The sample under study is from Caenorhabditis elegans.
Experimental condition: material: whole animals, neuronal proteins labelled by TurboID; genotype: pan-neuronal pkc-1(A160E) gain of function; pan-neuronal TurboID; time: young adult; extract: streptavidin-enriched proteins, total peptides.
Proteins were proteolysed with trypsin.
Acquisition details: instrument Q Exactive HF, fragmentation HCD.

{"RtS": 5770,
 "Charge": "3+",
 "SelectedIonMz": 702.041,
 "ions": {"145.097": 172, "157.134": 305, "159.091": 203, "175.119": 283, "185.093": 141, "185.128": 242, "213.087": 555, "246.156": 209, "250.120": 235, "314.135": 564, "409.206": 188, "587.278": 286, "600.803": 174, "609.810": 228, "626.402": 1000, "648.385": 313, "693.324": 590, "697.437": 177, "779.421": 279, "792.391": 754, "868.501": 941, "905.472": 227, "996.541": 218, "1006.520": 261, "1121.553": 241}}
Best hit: ALVHNIMNNTQGNAPLLQR [0.90]
Mods: none | Backbone bonds with an ion: 7 of 18 | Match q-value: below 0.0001 | Protein's organism: Caenorhabditis elegans | Order taken from the database: A1-L2, V3-I6, N8-Q11, G12-N13, P15-Q18
Peak labels: y1 +R 175.119, y5 626.402, y6 +A 697.437, y8 +GN 868.501, b2 +AL 185.128, b6 648.385, b7 +M 779.421, b11-H2O^2 609.810, a2 157.134